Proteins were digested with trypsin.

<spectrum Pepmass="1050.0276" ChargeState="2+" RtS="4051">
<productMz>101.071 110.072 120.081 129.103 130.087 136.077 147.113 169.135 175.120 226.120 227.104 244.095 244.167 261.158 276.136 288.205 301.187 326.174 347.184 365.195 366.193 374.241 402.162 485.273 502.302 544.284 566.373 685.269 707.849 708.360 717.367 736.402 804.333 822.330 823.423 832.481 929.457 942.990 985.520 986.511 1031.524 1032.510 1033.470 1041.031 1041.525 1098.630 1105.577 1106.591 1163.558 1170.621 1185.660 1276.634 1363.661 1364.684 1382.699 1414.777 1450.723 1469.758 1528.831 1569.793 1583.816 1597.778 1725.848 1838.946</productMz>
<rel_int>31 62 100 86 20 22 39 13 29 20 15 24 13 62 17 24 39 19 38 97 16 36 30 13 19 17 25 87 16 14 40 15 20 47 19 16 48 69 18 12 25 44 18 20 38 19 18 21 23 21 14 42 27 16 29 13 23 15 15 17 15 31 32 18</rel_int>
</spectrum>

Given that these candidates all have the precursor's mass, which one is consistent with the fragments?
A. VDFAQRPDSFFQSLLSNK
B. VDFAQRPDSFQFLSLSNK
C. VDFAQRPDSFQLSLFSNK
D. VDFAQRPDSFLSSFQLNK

D, that is, VDFAQRPDSFLSSFQLNK. Matches among the b and y ions: 8 for A, 8 for B, 8 for C and 17 for D.

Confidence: 99%
Fragment annotation: 101.07 (immonium Q), 120.08 (immonium F), 129.10 (y1-H2O), 130.09 (y1-NH3), 147.11 (y1), 261.16 (y2), 276.14 (internal FQ), 374.24 (y3), 485.27 (y4-NH3), 502.30 (y4), 717.37 (b6), 736.40 (y6), 823.42 (y7), 929.46 (b8), 942.99 (y16²⁺), 1041.03 (precursor-H2O²⁺), 1041.53 (precursor-NH3²⁺), 1163.56 (b10), 1170.62 (y10), 1276.63 (b11), 1363.66 (b12), 1364.68 (y12-H2O), 1382.70 (y12), 1450.72 (b13), 1597.78 (b14), 1725.85 (b15)